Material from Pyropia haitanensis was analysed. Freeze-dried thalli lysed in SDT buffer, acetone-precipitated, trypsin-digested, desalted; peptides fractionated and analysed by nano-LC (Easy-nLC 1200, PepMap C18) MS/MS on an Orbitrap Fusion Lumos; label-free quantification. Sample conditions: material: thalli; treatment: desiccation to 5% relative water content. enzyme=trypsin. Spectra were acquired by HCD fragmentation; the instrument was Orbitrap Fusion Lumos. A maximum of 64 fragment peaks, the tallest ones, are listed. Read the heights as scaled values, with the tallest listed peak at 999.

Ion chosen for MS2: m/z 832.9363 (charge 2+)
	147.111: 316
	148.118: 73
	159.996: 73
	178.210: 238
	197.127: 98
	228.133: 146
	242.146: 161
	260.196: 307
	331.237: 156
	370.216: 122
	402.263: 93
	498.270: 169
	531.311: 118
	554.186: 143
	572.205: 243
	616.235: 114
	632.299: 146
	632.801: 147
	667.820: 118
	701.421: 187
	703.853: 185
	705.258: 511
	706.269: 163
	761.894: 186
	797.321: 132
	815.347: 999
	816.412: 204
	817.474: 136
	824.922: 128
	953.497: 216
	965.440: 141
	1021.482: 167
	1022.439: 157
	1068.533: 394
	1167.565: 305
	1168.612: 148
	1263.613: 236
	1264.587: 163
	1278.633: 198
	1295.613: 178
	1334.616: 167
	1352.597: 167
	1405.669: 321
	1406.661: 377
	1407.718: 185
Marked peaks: 147.11 [y(1)], 228.13 [int. VQ], 242.15 [b(3)], 260.20 [y(2)], 331.24 [y(3)], 370.22 [b(4)], 498.27 [b(5)], 531.31 [y(5)], 632.30 [b(12)^2+], 632.80 [b(12)^2+ M+1], 667.82 [b(13)^2+], 701.42 [y(7)], 703.85 [y(13)-NH3^2+], 761.89 [y(14)^2+], 953.50 [y(9)], 1021.48 [b(10)], 1068.53 [y(10)], 1263.61 [b(12)], 1278.63 [y(12)-NH3], 1334.62 [b(13)], 1405.67 [b(14)], 1406.66 [b(14) M+1]
Interpretation: AAVQQVDHDGLEAALK - 99%
Mods: none
Elemental formula: C71H117N21O25
Mass error: +3.1 ppm
Explained intensity: 49%
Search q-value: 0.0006
Source protein: Uncharacterized protein (I4F81_003473, A0ACC3BSI3)
Protein positions: 245-260
Precursor neutral mass: 1663.858 Da
Peptide ends: one end was not made by the enzyme